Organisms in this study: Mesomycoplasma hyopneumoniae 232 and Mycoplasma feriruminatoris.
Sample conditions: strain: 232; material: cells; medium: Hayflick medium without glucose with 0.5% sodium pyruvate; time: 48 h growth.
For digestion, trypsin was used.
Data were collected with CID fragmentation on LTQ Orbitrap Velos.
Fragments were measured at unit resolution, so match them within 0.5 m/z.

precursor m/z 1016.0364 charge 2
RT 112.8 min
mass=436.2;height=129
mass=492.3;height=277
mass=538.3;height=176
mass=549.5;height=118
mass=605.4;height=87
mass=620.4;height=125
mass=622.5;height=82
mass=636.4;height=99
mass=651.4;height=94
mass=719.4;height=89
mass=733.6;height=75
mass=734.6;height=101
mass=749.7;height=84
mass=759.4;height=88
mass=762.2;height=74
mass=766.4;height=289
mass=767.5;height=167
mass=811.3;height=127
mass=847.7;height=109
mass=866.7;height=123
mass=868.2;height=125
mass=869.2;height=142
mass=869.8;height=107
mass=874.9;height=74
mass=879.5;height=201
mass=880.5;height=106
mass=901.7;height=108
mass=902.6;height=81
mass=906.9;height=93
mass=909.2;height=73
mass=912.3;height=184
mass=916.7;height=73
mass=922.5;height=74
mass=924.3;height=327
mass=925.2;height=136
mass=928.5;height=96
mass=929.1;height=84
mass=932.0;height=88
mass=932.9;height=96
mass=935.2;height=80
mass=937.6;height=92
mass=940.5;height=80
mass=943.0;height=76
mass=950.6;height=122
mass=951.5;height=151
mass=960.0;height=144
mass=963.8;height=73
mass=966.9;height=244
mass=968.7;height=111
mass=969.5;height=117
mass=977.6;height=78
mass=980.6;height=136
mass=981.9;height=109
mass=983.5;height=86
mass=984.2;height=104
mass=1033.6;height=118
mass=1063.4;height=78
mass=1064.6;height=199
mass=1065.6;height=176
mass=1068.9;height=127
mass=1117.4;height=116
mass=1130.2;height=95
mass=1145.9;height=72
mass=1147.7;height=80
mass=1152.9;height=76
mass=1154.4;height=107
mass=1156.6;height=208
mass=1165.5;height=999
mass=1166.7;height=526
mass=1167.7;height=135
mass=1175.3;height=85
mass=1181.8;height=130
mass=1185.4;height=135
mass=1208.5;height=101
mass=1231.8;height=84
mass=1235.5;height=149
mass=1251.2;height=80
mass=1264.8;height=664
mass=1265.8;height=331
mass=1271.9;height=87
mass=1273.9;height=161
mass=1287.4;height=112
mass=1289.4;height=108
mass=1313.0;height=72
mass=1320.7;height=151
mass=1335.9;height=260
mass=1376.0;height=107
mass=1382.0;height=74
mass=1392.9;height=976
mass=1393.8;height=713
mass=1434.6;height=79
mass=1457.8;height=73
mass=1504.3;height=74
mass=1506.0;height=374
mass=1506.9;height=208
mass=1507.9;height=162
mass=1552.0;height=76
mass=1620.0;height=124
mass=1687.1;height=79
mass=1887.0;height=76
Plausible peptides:
1. IALNNIGAVTNALDLMMEK 0.99
Calculated monoisotopic mass: 2030.0540 Da | Precursor error: +2.1 ppm | Matched intensity: 44% | Bonds covered: 12 of 18 | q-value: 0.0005 | Species: Mesomycoplasma hyopneumoniae | Measured neutral mass: 2030.058 Da
Ion assignments:
mz,ion
538.3,y4
622.5,b6-17
651.4,y5
766.4,y6
767.5,b8
866.7,b9
879.5,y7
880.5,y7 isotope
924.3,y17^2
950.6,y8 or b10-17
1064.6,y9
1147.7,y10-18
1152.9,b12
1165.5,y10
1166.7,y10 isotope
1264.8,y11
1335.9,y12
1392.9,y13
1393.8,y13 isotope
1506.0,y14
1506.9,y14 isotope
1620.0,y15